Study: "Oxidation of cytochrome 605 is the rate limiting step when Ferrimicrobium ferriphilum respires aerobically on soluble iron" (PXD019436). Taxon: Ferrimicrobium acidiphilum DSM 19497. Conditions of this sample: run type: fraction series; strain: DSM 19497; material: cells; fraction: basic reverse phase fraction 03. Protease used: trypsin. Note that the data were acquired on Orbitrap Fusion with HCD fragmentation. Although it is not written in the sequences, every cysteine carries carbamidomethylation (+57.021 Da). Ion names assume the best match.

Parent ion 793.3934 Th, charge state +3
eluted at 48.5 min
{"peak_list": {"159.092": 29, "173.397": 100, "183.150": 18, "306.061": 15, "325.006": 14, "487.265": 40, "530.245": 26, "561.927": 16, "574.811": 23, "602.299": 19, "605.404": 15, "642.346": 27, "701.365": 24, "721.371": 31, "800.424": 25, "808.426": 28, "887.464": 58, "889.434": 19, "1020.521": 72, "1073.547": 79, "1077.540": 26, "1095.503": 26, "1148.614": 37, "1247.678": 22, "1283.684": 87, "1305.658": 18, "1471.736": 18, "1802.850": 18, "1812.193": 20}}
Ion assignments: 487.265 -> y4, 602.299 -> y5, 701.365 -> y6, 800.424 -> y7, 887.464 -> y8, 1073.547 -> y9, 1283.684 -> y11, 642.346 -> y11 2+, 1095.503 -> b11, 1305.658 -> b13, 159.092 -> W immonium
Proposed sequence: QAGDLSTYATSPIWSVVDGPWK
Posterior probability: 90%
Other possibilities: -
Modified residues: none
Bonds covered: 7 of 21
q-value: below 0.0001
Species: Ferrimicrobium acidiphilum
Termini: one end was not made by the enzyme